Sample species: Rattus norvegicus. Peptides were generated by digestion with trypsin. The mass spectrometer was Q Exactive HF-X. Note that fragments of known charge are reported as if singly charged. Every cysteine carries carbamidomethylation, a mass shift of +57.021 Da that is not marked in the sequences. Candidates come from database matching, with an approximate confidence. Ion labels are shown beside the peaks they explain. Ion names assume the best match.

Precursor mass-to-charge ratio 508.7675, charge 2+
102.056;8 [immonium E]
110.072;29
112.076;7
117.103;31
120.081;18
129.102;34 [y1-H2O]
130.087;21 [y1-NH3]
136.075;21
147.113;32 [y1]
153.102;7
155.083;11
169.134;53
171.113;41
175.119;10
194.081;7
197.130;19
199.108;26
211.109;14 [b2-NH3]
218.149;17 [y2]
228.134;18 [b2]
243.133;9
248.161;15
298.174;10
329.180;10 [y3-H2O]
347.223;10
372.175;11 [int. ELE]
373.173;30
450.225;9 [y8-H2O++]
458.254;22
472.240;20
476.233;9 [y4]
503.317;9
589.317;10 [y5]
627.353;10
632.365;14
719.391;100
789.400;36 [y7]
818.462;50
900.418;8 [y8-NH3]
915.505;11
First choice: VQAELEEAK, 0.99
Modifications: none; Molecular formula: C43H73N11O17; Monoisotopic mass: 1015.5186 Da; Mass error: +1.8 ppm; Intensity explained: 29%; Protein match: Lamin B2 (Lmnb2, D3ZLC1); Location: 120-128; Organism: Rattus norvegicus; Measured neutral mass: 1015.520 Da; Residues whose order the peaks leave open: V1-Q2, A3-E4